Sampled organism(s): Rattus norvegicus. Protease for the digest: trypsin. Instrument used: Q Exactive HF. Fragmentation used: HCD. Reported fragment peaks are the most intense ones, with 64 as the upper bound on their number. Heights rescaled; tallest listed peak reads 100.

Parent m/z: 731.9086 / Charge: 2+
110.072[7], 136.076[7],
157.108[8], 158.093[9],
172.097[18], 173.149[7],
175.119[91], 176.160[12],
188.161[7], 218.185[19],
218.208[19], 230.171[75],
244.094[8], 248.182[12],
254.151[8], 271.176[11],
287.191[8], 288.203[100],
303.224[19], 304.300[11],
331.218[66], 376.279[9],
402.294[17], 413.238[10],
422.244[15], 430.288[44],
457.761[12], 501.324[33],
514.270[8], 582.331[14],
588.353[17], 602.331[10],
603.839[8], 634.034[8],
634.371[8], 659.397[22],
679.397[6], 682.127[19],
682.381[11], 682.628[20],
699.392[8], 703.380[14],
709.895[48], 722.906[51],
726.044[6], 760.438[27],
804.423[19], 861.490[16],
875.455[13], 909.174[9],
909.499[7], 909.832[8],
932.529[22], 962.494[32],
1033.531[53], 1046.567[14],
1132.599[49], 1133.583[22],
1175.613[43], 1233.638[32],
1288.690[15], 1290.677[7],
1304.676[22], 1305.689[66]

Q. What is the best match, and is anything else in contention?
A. (tmt)-TVASATTANEIR [99%]

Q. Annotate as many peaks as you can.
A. [(288.203, "y2"), (175.119, "y1"), (230.171, "whole tag"), (331.218, "b1"), (1033.531, "y10"), (722.906, "precursor-H2O 2+"), (1132.599, "y11"), (430.288, "b2"), (1175.613, "b10"), (501.324, "b3"), (962.494, "y9"), (760.438, "b6"), (932.529, "b8"), (659.397, "b5"), (804.423, "y7"), (303.224, "a1"), (402.294, "a2"), (588.353, "b4"), (861.490, "b7"), (1288.690, "b11"), (703.380, "y6"), (1046.567, "b9"), (875.455, "y8"), (271.176, "y2-NH3"), (602.331, "y5"), (158.093, "y1-NH3"), (157.108, "y1-H2O"), (514.270, "y4-NH3"), (244.094, "internal-NE")]

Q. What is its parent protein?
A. RALBP1 associated Eps domain containing 1 (Reps1, A0ABK0LDV5), residues 258 to 269; the same sequence is also encoded elsewhere (other genes: 1).

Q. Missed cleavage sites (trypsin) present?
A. Zero.

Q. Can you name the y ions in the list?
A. y1, y2, y5, y6, y7, y8, y9, y10 and y11.

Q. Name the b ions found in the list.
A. b1, b2, b3, b4, b5, b6, b7, b8, b9, b10 and b11.